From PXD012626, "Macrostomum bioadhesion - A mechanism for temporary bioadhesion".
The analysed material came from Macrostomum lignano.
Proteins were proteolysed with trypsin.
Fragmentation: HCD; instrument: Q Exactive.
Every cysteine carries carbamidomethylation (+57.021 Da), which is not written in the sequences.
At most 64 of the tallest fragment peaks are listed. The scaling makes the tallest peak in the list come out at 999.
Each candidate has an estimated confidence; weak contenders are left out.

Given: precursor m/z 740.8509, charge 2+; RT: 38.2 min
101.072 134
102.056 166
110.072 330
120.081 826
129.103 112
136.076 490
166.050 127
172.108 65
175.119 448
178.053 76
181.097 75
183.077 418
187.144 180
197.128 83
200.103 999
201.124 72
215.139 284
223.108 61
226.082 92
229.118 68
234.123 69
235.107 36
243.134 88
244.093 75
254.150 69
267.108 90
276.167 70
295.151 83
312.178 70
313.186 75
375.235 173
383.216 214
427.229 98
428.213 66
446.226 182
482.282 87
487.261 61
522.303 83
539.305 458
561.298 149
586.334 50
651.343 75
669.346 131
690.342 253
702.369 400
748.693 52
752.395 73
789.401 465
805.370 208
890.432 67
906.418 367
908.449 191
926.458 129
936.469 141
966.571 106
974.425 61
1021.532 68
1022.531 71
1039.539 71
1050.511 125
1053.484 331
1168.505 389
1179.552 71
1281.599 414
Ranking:
1. AQLDFTDEADVTR: 99%
Formula: C62H97N17O25 | Error: +2.1 ppm | Cleavages seen: 10 of 12 | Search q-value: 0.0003 | Neutral mass: 1479.687 Da | Order not fixed by the main ion series: A1-Q2, A9-D10
Identified fragments: 200.103 b2; 120.081 F immonium; 175.119 y1; 183.077 b2-NH3; 1281.599 y11; 1168.505 y10; 906.418 y8; 1053.484 y9; 690.342 y6; 805.370 y7; 375.235 y3; 102.056 E immonium; 561.298 y5; 101.072 Q immonium; 313.186 b3; 201.124 int VT; 276.167 y2; 229.118 int LD; 428.213 b4; 172.108 a2